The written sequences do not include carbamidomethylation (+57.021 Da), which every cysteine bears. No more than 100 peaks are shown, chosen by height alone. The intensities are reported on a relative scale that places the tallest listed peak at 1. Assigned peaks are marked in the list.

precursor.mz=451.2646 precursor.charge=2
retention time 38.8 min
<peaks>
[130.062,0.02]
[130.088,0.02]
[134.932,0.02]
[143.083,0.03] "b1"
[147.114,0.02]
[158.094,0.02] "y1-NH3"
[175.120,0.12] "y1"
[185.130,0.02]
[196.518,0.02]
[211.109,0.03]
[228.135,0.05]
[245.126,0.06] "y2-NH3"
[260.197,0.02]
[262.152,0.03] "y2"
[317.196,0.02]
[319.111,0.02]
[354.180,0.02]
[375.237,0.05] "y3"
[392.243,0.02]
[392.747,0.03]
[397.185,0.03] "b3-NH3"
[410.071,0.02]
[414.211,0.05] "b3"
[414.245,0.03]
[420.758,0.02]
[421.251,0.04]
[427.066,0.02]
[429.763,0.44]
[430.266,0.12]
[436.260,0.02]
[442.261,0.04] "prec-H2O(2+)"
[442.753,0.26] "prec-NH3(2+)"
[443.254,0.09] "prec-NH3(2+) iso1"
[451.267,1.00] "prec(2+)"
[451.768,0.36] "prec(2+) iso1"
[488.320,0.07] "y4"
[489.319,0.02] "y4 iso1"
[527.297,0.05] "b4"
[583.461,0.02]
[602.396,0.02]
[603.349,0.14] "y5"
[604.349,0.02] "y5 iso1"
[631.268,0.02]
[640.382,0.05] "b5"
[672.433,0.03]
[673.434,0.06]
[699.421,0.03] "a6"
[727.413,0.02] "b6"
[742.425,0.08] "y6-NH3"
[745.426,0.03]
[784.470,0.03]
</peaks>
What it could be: {"[+43.0058]-VRDILSR": "85%"}
Mods: carbamylation on the N-terminus | Elemental formula: C37H68N14O12 | Monoisotopic mass: 900.5141 Da | Mass error: +0.6 ppm | Matched intensity: 68% | Backbone bonds with an ion: 6 of 6 | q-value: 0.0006 | Measured neutral mass: 900.515 Da | Residues the ladder does not order: none

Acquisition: enzyme=trypsin. Fragmentation: HCD; instrument: Orbitrap Exploris 480.